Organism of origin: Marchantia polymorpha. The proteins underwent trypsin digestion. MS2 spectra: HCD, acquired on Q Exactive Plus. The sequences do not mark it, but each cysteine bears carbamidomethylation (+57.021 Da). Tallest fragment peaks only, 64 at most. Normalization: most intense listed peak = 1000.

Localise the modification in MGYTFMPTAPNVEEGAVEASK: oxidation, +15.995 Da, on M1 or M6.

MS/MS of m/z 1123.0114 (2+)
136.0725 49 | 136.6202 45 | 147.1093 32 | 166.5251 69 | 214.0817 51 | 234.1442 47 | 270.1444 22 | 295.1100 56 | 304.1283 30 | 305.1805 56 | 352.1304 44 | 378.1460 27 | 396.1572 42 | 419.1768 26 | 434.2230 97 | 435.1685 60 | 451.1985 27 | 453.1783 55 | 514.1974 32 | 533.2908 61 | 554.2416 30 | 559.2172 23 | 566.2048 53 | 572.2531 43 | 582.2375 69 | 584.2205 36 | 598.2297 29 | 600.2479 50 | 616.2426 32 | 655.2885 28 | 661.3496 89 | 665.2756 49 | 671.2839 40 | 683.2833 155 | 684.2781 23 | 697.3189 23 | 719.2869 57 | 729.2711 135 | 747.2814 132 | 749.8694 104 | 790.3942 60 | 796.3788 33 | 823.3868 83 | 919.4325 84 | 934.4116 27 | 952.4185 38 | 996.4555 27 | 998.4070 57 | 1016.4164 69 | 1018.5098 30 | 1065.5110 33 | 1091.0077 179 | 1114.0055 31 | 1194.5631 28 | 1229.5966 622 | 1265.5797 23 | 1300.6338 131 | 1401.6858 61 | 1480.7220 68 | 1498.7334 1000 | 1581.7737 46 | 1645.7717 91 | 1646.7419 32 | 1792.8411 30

The site is M6: MGYTFM(ox)PTAPNVEEGAVEASK. b4 at 453.1783, y16^2 at 823.3868 and y16 at 1645.7717 can be matched with the modification on M6, but not with it on M1.

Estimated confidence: firm
What each peak is:
ion	m/z
y2	234.1442
y3	305.1805
y4	434.2230
y5	533.2908
y7	661.3496
y8	790.3942
y9	919.4325
y10	1018.5098
y12	1229.5966
y13	1300.6338
y14	1401.6858
y15	1498.7334
y15^2	749.8694
y16	1645.7717
y16^2	823.3868
y17	1792.8411
b3	352.1304
b4	453.1783
b5	600.2479
b6	747.2814
b9	1016.4164
y15-18	1480.7220
y16-64	1581.7737
b4-18	435.1685
b5-18	582.2375
b6-64	683.2833
b6-18	729.2711
b9-64	952.4185
b9-18	998.4070
a5	572.2531
a6	719.2869
precursor-64^2	1091.0077
precursor-18^2	1114.0055
PTA internal	270.1444
FM(ox) internal	295.1100
TFM(ox)-18 internal	378.1460
TFM(ox) internal	396.1572
YTFM(ox) internal	559.2172